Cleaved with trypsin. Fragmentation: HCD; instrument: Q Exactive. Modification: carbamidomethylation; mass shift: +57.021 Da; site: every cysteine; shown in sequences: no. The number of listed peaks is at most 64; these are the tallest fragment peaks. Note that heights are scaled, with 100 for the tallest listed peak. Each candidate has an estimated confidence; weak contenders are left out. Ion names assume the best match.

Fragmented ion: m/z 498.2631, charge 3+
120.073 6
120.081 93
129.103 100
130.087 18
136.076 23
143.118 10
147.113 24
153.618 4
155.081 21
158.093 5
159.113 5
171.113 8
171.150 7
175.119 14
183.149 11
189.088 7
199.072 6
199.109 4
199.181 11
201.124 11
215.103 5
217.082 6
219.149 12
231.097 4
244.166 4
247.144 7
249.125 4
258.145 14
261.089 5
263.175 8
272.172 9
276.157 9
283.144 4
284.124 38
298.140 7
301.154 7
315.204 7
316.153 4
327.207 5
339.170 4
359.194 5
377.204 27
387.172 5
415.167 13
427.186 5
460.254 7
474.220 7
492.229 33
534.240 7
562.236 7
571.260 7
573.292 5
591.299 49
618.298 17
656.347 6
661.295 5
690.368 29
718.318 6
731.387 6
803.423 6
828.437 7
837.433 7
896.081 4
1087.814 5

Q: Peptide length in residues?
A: Number of residues: 13.

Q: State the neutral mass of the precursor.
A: Multiplying (m/z − 1.00728) by 3 gives a neutral mass of 1491.767 Da.

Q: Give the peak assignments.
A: 147.11 -> y1 +K | 276.16 -> y2 +E | 377.20 -> y3 +T | 492.23 -> y4 +D | 591.30 -> y5 +V | 690.37 -> y6 +V | 837.43 -> y7 +F | 656.35 -> b6 | 803.42 -> b7 +F | 129.10 -> y1-18 | 130.09 -> y1-17 | 258.15 -> y2-18 | 359.19 -> y3-18 | 474.22 -> y4-18 | 573.29 -> y5-18 | 155.08 -> int PG | 189.09 -> int DT-28 | 199.07 -> int DT-18 | 215.10 -> int VD | 217.08 -> int DT | 219.15 -> int FV-28 | 231.10 -> int TE | 247.14 -> int FV | 261.09 -> int EM | 284.12 -> int PGE | 298.14 -> int VDT-18 | 316.15 -> int VDT | 415.17 -> int PGEM | 562.24 -> int PGEMF | 120.08 -> imm(F)

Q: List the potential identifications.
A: LKPGEMFVVDTEK
Posterior probability: 0.99
Not ruled out: -